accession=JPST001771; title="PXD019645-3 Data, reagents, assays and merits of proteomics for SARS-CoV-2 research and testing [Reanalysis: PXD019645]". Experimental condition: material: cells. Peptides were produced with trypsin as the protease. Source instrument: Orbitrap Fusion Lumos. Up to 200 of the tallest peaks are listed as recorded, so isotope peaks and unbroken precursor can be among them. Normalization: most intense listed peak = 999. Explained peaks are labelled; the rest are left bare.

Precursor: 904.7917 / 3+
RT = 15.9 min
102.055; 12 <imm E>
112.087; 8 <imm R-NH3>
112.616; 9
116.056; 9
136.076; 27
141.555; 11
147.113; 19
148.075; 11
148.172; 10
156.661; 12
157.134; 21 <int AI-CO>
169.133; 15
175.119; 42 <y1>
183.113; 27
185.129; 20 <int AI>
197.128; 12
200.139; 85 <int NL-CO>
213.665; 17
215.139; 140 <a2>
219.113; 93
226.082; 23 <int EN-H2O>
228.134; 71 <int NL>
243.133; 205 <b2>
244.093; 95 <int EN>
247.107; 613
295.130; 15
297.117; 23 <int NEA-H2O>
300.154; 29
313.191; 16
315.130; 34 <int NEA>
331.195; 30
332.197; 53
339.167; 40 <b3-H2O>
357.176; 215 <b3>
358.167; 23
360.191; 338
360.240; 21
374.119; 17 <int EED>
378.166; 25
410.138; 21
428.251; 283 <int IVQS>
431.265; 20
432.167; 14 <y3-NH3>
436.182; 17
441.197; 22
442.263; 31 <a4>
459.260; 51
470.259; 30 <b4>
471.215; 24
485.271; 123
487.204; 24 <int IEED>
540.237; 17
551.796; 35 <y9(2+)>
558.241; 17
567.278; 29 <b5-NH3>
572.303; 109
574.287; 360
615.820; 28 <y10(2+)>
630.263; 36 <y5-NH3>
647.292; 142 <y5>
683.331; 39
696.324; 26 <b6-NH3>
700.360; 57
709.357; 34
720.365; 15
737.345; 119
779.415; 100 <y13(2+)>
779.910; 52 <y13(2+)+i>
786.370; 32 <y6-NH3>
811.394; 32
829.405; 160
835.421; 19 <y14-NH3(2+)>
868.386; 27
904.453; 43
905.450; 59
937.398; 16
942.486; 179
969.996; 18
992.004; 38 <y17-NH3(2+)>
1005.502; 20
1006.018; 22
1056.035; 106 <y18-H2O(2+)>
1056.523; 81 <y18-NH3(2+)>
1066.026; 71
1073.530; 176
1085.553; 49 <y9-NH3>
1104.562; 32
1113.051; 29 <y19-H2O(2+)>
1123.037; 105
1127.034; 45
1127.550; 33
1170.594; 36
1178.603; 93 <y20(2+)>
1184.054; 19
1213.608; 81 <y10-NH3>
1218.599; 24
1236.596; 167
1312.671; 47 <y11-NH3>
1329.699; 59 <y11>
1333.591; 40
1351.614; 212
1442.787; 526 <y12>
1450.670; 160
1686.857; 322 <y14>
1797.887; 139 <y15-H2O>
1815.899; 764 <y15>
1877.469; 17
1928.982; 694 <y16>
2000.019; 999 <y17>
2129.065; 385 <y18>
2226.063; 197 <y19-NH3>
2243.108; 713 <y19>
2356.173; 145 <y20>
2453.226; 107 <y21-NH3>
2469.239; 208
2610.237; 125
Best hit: LENLNEAIEEDIVQSVLRPTNC[+57.0215]R (almost certain, 99%)
Mods: carbamidomethylation on C22; Molecular formula: C113H190N34O41S; Calculated monoisotopic mass: 2711.3548 Da; Cleavages seen: 15 of 22; Measured neutral mass: 2711.353 Da; Residues the ladder does not order: L1-E2, S15-R18, P19-C22